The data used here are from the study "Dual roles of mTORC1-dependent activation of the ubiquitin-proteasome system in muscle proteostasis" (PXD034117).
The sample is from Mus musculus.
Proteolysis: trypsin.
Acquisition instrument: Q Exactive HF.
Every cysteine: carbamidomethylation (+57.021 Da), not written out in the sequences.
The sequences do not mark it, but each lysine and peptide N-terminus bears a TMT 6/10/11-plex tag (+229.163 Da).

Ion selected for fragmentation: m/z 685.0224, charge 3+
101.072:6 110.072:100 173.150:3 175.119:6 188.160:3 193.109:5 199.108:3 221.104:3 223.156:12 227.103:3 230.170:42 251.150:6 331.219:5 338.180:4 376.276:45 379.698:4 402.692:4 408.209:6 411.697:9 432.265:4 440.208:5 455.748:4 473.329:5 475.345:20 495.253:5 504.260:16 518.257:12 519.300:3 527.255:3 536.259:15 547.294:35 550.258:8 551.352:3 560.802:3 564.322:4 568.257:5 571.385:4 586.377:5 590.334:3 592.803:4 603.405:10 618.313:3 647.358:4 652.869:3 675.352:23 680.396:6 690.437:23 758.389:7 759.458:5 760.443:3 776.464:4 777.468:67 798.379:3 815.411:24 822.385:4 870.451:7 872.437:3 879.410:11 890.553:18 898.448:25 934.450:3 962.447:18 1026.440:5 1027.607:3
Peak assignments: y1 +K = 376.276; y2 +V = 475.345; y3 +Q = 603.405; y4 +S = 690.437; y5 +S = 777.468; y6 +I = 890.553; y7 +H = 1027.607; b1 +T = 331.219; b2 +T = 432.265; b3 +D = 547.294; b4 +Q = 675.352; b5 +M(+15.99) = 822.385; b6 +G = 879.410; b7 +M(+15.99) = 1026.440; y3-NH3 = 586.377; y5-H2O = 759.458; y5-NH3 = 760.443; b5-CH4SO = 758.389; b6-CH4SO = 815.411; b7-CH4SO = 962.447; a3 = 519.300; a4 = 647.358; internal HI-CO = 223.156; internal HI = 251.150; imm. Q = 101.072; imm. H = 110.072; whole tag = 230.170
Peptide call: TTDQM(+15.99)GM(+15.99)HISSQVK
Match confidence: secure
Could also be: nothing close
Modified residues: oxidation on M5 and oxidation on M7
Molecular formula: C79[13C]8H147N21[15N]2O29S2
Backbone bonds with an ion: 13 of 13
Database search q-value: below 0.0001
Species: Mus musculus
Observed mass: 2052.045 Da
Order taken from the database: none